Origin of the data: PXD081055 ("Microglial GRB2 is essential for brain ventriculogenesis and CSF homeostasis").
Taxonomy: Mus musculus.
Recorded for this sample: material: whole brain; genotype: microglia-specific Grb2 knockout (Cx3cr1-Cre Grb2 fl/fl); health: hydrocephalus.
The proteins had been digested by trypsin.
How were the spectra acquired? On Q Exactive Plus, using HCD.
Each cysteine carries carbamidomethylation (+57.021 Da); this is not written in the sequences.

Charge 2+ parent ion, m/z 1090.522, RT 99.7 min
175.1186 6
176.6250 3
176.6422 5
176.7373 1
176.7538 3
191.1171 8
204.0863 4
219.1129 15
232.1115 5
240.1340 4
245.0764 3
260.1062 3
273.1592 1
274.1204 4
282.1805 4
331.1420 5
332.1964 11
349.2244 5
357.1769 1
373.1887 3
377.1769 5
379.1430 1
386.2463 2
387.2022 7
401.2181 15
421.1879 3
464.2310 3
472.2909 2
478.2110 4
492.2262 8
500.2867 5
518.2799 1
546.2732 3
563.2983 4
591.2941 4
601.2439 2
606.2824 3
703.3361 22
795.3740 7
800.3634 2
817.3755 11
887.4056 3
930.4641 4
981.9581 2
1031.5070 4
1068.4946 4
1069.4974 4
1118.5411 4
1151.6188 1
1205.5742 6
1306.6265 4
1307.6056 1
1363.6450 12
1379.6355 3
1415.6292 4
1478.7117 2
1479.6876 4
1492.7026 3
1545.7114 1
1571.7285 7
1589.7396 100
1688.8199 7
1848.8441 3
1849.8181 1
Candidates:
1. AFLCVPEGTSSTLNPTQSDR - 99%
Modified residues: only the fixed ones; Molecular formula: C91H146N26O34S; Theoretical neutral mass: 2179.0215 Da; Bonds covered: 14 of 19
Explained peaks:
175.1186 6 y1
176.6250 3 ?
176.6422 5 ?
176.7373 1 ?
176.7538 3 ?
191.1171 8 a2
204.0863 4 ?
219.1129 15 b2
232.1115 5 internal CV-CO
240.1340 4 ?
245.0764 3 ?
260.1062 3 internal CV
273.1592 1 ?
274.1204 4 internal LC
282.1805 4 ?
331.1420 5 ?
332.1964 11 b3
349.2244 5 ?
357.1769 1 ?
373.1887 3 internal LCV
377.1769 5 y3
379.1430 1 ?
386.2463 2 ?
387.2022 7 ?
401.2181 15 ?
421.1879 3 internal FLC
464.2310 3 a4
472.2909 2 ?
478.2110 4 ?
492.2262 8 b4
500.2867 5 ?
518.2799 1 ?
546.2732 3 ?
563.2983 4 a5
591.2941 4 b5
601.2439 2 ?
606.2824 3 y5
703.3361 22 y6
795.3740 7 y15++
800.3634 2 ?
817.3755 11 ?
887.4056 3 ?
930.4641 4 y8
981.9581 2 ?
1031.5070 4 y9
1068.4946 4 ?
1069.4974 4 ?
1118.5411 4 y10
1151.6188 1 ?
1205.5742 6 y11
1306.6265 4 y12
1307.6056 1 ?
1363.6450 12 b13
1379.6355 3 ?
1415.6292 4 ?
1478.7117 2 ?
1479.6876 4 ?
1492.7026 3 ?
1545.7114 1 ?
1571.7285 7 y15-H2O
1589.7396 100 y15
1688.8199 7 y16
1848.8441 3 y17
1849.8181 1 ?